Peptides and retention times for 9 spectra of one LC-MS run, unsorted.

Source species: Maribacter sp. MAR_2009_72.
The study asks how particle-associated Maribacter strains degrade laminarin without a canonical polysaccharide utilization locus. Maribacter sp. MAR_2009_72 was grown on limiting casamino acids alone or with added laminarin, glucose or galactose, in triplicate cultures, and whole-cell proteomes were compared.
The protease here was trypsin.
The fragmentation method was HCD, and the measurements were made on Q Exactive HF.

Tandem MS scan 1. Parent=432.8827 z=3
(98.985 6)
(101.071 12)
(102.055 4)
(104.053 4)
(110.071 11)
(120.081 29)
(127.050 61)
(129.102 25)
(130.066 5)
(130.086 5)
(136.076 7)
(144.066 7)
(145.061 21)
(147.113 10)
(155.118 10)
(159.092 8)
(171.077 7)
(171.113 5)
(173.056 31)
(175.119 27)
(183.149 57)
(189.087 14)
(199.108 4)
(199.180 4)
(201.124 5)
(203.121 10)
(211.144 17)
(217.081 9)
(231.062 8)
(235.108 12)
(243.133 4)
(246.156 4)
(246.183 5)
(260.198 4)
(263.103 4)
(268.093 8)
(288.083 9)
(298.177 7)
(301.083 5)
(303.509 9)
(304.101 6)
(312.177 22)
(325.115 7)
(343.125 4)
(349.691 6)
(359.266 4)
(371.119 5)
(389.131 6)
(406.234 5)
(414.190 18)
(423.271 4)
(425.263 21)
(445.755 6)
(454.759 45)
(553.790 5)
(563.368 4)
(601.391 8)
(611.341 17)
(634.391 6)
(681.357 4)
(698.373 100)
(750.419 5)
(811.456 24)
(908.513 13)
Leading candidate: GDDTPISWLHR - 0.99
Fragment ions:
m/z 698.373: y5
m/z 183.149: internal-PI-CO
m/z 454.759: y7++
m/z 173.056: b2
m/z 175.119: y1
m/z 811.456: y6
m/z 312.177: y2
m/z 145.061: a2
m/z 425.263: y3
m/z 211.144: internal-PI
m/z 611.341: y4
m/z 189.087: internal-DT-CO
m/z 908.513: y7
m/z 110.071: H immonium
m/z 288.083: b3
m/z 217.081: internal-DT
m/z 159.092: W immonium
m/z 231.062: internal-DD
m/z 298.177: internal-PIS
m/z 349.691: y5++
m/z 445.755: y7-H2O++
m/z 389.131: b4
m/z 201.124: internal-IS
m/z 553.790: y9-H2O++
m/z 406.234: y6++
m/z 171.113: internal-TP-CO
m/z 371.119: b4-H2O
m/z 199.108: internal-TP
RT (min): 53.7

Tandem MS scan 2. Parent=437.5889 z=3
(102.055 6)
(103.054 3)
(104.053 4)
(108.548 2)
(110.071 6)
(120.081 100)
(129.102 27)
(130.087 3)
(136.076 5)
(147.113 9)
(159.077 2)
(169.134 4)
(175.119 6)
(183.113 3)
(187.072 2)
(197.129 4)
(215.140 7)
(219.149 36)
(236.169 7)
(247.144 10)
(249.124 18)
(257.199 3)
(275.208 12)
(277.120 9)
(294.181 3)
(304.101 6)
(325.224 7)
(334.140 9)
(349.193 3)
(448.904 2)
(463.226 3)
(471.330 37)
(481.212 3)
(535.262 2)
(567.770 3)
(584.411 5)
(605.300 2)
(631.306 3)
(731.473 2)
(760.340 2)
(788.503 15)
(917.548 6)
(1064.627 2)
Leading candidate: FVFEGFLPVKK - 0.99
Fragment ions:
m/z 120.081: F immonium
m/z 471.330: y4
m/z 219.149: a2
m/z 129.102: y1-H2O
m/z 249.124: internal-FE-CO
m/z 788.503: y7
m/z 275.208: y2
m/z 247.144: b2
m/z 147.113: y1
m/z 277.120: internal-FE
m/z 334.140: internal-FEG
m/z 325.224: internal-PVK
m/z 236.169: y4++
m/z 102.055: E immonium
m/z 917.548: y8
m/z 584.411: y5
m/z 197.129: internal-PV
m/z 169.134: internal-PV-CO
m/z 257.199: y2-H2O
m/z 130.087: y1-NH3
m/z 481.212: internal-FEGF
m/z 187.072: internal-EG
m/z 159.077: internal-EG-CO
RT (min): 60.9

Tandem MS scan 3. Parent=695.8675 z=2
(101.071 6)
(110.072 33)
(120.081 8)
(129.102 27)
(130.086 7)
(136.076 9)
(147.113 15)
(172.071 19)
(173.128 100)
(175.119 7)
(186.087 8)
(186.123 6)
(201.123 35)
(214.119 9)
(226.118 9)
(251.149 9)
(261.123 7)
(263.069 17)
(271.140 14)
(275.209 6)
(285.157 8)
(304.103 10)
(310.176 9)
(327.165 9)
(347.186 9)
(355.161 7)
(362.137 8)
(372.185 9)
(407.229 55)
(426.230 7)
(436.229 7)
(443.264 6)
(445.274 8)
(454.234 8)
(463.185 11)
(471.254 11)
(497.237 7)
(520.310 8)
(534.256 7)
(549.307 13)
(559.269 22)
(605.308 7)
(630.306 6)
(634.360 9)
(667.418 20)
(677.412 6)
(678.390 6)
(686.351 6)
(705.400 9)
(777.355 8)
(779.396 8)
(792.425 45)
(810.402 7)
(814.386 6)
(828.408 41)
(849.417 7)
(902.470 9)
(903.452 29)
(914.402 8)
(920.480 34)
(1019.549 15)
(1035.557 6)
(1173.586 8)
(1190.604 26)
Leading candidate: SIGNVQSANLPYK - 0.99
Fragment ions:
m/z 173.128: a2
m/z 407.229: y3
m/z 792.425: y7
m/z 201.123: b2
m/z 920.480: y8
m/z 903.452: y8-NH3
m/z 129.102: y1-H2O
m/z 1190.604: y11
m/z 172.071: internal-GN
m/z 1019.549: y9
m/z 147.113: y1
m/z 271.140: internal-GNV
m/z 471.254: b5
m/z 136.076: Y immonium
m/z 214.119: internal-NV
m/z 634.360: y5
m/z 705.400: y6
m/z 902.470: y8-H2O
m/z 372.185: b4
m/z 310.176: y2
m/z 454.234: b5-NH3
m/z 520.310: y4
m/z 285.157: internal-IGN
m/z 186.087: internal-AN
m/z 1173.586: y11-NH3
m/z 355.161: b4-NH3
m/z 261.123: internal-PY
m/z 130.086: y1-NH3
m/z 186.123: internal-NV-CO
m/z 686.351: b7
m/z 101.071: Q immonium
RT (min): 38.0

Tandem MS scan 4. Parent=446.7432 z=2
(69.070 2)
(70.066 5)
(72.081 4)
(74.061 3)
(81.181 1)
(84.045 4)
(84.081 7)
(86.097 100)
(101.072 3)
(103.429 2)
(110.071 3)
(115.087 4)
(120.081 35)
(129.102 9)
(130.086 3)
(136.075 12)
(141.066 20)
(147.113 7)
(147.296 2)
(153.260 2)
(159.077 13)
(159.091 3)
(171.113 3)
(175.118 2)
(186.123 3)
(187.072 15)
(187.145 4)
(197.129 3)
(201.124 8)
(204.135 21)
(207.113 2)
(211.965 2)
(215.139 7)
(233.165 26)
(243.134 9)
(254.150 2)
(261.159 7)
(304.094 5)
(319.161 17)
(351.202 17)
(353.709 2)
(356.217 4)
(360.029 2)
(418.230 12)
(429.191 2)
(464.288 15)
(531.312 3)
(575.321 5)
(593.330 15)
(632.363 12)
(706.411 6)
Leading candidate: ADIELFGK - 0.99
Fragment ions:
m/z 86.097: L/I immonium
m/z 120.081: F immonium
m/z 233.165: internal-LF-CO
m/z 204.135: y2
m/z 351.202: y3
m/z 464.288: y4
m/z 593.330: y5
m/z 187.072: b2
m/z 159.077: a2
m/z 243.134: internal-IE
m/z 129.102: y1-H2O
m/z 215.139: internal-IE-CO
m/z 147.113: y1
m/z 261.159: internal-LF
m/z 84.081: K-NH3 immonium
m/z 706.411: y6
m/z 575.321: y5-H2O
m/z 84.045: E-H2O immonium
m/z 356.217: internal-IEL
m/z 130.086: y1-NH3
m/z 186.123: y2-H2O
m/z 353.709: y6++
RT (min): 50.8

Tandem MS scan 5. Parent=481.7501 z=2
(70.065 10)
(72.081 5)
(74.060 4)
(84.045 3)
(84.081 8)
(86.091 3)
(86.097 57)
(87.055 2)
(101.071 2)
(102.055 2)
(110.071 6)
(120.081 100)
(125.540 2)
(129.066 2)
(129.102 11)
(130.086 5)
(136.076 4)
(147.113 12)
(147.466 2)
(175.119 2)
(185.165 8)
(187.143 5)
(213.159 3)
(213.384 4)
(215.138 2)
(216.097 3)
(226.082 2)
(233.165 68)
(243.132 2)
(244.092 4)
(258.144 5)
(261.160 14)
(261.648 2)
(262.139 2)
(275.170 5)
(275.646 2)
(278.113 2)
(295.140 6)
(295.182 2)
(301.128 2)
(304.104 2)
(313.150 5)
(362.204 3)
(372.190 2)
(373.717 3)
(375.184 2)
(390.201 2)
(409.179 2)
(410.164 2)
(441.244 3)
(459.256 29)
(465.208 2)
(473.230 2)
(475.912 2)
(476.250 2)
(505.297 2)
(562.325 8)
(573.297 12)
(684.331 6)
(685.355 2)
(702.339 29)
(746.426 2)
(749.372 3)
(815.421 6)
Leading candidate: FLENPSQK - 0.99
Fragment ions:
m/z 120.081: F immonium
m/z 233.165: a2
m/z 86.097: L/I immonium
m/z 459.256: y4
m/z 702.339: y6
m/z 261.160: b2
m/z 573.297: y5
m/z 147.113: y1
m/z 129.102: y1-H2O
m/z 70.065: P immonium
m/z 84.081: K-NH3 immonium
m/z 295.140: internal-PSQ-H2O
m/z 815.421: y7
m/z 684.331: y6-H2O
m/z 275.170: y2
m/z 130.086: y1-NH3
m/z 258.144: y2-NH3
m/z 313.150: internal-PSQ
m/z 244.092: internal-EN
m/z 216.097: internal-SQ
m/z 441.244: y4-H2O
m/z 84.045: E-H2O immonium
m/z 362.204: y3
m/z 87.055: N immonium
m/z 101.071: Q immonium
m/z 226.082: internal-EN-H2O
m/z 215.138: internal-LE-CO
m/z 372.190: b3-H2O
m/z 243.132: internal-LE
m/z 390.201: b3
m/z 473.230: p-NH3++
m/z 102.055: E immonium
RT (min): 26.0

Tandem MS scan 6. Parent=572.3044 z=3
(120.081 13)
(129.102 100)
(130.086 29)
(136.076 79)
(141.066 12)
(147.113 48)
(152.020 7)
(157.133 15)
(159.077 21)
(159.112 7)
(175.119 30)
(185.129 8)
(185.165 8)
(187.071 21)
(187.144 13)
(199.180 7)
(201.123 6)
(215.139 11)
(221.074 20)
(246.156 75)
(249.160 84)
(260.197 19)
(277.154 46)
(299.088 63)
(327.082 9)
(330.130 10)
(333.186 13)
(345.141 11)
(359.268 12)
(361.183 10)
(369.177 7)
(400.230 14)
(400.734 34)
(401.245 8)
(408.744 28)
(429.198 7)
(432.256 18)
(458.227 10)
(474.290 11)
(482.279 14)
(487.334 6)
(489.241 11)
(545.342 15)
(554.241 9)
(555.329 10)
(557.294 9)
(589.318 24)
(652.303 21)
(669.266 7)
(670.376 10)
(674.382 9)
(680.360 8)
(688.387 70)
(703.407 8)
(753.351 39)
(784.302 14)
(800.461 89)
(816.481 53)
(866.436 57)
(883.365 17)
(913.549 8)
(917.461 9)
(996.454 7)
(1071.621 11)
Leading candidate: GETGADISAIPTDAIKR - 0.99
Fragment ions:
m/z 800.461: y7
m/z 400.734: y7++
m/z 175.119: y1
m/z 187.071: b2
m/z 159.077: a2
m/z 345.141: b4
m/z 1071.621: y10
m/z 703.407: y6
m/z 913.549: y8
m/z 487.334: y4
Likely co-fragmented peptide: AILESNATNEELVSAR (3+), giving b2 185.129, y2 246.156, y3 333.186, y4 432.256, y5 545.342, y6 674.382
RT (min): 44.0

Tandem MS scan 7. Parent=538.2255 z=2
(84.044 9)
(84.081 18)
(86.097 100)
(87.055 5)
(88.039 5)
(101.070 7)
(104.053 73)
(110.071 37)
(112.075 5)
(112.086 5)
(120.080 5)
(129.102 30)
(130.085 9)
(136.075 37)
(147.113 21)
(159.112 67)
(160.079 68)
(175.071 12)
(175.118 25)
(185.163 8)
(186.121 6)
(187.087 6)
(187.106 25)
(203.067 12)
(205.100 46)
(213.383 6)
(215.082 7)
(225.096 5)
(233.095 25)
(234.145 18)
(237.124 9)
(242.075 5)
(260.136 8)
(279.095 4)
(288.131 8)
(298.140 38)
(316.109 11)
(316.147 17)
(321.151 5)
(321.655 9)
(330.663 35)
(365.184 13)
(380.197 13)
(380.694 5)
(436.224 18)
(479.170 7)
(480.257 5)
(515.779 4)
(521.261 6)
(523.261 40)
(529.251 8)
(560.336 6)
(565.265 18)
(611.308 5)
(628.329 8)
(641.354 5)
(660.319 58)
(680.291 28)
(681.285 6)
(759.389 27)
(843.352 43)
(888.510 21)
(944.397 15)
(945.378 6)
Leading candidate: MTYDEAMSK - 0.99
Fragment ions:
m/z 104.053: M immonium
m/z 205.100: a2
m/z 843.352: y7
m/z 136.075: Y immonium
m/z 129.102: y1-H2O
m/z 680.291: y6
m/z 233.095: b2
m/z 147.113: y1
m/z 565.265: y5
m/z 84.081: K-NH3 immonium
m/z 234.145: y2
m/z 436.224: y4
m/z 944.397: y8
m/z 365.184: y3
m/z 130.085: y1-NH3
m/z 84.044: E-H2O immonium
m/z 215.082: b2-H2O
m/z 88.039: D immonium
RT (min): 30.6

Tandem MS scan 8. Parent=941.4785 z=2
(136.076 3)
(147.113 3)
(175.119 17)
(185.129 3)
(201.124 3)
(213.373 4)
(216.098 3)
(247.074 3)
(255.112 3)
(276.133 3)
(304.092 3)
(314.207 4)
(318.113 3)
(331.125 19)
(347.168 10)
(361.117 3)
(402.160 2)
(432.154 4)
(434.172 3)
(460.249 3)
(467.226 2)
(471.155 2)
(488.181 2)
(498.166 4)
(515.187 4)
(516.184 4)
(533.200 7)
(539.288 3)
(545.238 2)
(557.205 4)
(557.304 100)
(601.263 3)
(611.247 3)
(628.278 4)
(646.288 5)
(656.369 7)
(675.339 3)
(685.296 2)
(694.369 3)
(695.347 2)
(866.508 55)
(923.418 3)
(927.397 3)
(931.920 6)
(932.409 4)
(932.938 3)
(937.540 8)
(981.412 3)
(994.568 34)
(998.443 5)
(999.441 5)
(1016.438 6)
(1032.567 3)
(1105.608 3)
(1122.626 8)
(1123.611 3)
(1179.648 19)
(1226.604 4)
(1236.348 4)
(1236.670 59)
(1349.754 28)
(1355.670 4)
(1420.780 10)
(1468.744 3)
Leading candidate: TNDMALGGQGAPLVPIGDR - 0.99
Fragment ions:
m/z 557.304: y5
m/z 1236.670: y13
m/z 866.508: y8
m/z 994.568: y10
m/z 1349.754: y14
m/z 331.125: b3
m/z 1179.648: y12
m/z 175.119: y1
m/z 1420.780: y15
m/z 347.168: y3
m/z 937.540: y9
m/z 1122.626: y11
m/z 533.200: b5
m/z 656.369: y6
m/z 1016.438: b11
m/z 999.441: b11-H2O isotope
m/z 646.288: b6
m/z 998.443: b11-H2O
m/z 515.187: b5-H2O
m/z 628.278: b6-H2O
m/z 432.154: internal-NDMA
m/z 1105.608: y11-NH3
m/z 247.074: internal-DM
m/z 216.098: b2
m/z 318.113: internal-DMA
m/z 185.129: internal-AL
m/z 361.117: internal-NDM
m/z 460.249: y4
m/z 927.397: b10-H2O
m/z 539.288: y5-H2O
m/z 685.296: b7-H2O
RT (min): 56.6

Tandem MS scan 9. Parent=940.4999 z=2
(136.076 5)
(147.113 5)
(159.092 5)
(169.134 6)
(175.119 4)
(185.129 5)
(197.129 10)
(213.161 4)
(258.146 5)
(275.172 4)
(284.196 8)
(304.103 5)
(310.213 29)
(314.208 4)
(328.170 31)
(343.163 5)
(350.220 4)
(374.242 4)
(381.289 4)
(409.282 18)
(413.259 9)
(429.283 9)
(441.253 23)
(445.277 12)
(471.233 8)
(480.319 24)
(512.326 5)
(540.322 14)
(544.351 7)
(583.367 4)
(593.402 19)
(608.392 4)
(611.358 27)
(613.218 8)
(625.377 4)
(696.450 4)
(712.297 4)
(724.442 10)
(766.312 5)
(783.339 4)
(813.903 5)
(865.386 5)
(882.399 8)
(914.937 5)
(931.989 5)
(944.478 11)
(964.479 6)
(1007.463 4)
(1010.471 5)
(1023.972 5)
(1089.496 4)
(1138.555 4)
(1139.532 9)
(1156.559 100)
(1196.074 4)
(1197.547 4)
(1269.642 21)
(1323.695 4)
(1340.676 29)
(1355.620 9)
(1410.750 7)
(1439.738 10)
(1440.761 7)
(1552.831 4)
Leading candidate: MPVLVALPDGNNDVAVQK - 0.99
Fragment ions:
m/z 1156.559: y11
m/z 328.170: b3
m/z 310.213: internal-PVL
m/z 1340.676: y13
m/z 611.358: b6
m/z 480.319: internal-PVLVA
m/z 441.253: b4
m/z 1269.642: y12
m/z 593.402: internal-PVLVAL
m/z 409.282: internal-PVLV
m/z 540.322: b5
m/z 445.277: y4
m/z 944.478: y9
m/z 197.129: internal-PV
m/z 1439.738: y14
m/z 724.442: b7
m/z 413.259: a4
m/z 1139.532: y11-NH3
m/z 613.218: internal-PDGNND
m/z 284.196: internal-LVA
m/z 544.351: y5
m/z 169.134: internal-PV-CO
m/z 512.326: a5
m/z 931.989: p-NH3++
m/z 258.146: y2-NH3
m/z 185.129: internal-AL
m/z 147.113: y1
m/z 213.161: internal-VL
m/z 374.242: y3
m/z 583.367: a6
m/z 1552.831: y15
m/z 1138.555: y11-H2O
m/z 275.172: y2
m/z 696.450: a7
RT (min): 60.4